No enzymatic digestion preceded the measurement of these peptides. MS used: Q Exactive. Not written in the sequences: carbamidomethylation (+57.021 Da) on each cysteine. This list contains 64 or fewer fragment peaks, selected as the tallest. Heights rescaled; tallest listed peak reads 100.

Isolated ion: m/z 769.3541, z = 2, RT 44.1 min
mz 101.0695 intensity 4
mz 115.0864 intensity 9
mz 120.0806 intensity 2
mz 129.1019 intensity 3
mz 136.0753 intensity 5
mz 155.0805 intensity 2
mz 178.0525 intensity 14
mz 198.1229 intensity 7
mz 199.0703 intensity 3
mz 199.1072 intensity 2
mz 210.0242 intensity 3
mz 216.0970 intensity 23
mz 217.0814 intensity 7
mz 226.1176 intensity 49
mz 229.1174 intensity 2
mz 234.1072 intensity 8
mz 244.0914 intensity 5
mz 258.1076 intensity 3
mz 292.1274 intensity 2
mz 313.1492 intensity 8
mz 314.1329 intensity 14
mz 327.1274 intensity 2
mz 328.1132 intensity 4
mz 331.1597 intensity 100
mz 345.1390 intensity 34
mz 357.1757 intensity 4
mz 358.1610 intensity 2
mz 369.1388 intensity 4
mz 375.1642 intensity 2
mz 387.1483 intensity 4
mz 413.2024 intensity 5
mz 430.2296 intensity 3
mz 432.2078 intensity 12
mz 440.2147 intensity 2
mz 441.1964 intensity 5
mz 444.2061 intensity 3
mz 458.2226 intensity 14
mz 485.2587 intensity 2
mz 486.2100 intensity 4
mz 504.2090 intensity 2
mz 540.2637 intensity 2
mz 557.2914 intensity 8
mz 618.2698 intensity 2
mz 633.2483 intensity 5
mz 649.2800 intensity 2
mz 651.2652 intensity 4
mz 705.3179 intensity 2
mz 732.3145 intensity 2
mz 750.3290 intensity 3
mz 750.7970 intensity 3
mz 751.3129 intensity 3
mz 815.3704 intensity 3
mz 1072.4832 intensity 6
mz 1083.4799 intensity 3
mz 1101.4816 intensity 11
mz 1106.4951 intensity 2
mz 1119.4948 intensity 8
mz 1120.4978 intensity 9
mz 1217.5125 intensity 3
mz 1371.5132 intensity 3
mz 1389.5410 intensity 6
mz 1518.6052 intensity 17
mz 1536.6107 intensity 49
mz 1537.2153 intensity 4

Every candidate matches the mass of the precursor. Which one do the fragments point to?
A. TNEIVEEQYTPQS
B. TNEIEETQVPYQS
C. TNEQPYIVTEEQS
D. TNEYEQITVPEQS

A

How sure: very high
Peak labels: Q immonium 101.0695; Y immonium 136.0753; internal PQ-CO 198.1229; b2-NH3 199.0703; internal TP 199.1072; b2 216.0970; y2-NH3 217.0814; internal PQ 226.1176; internal VE 229.1174; y2 234.1072; internal NE 244.0914; internal EQ 258.1076; internal QY 292.1274; y3-H2O 313.1492; y3-NH3 314.1329; b3-H2O 327.1274; b3-NH3 328.1132; y3 331.1597; b3 345.1390; internal NEI 357.1757; internal VEE 358.1610; internal EEQ-H2O 369.1388; internal EEQ 387.1483; a4 430.2296; y4 432.2078; b4-H2O 440.2147; b4-NH3 441.1964; b4 458.2226; b5-NH3 540.2637; b5 557.2914; y6-H2O 705.3179; b7 815.3704; b9 1106.4951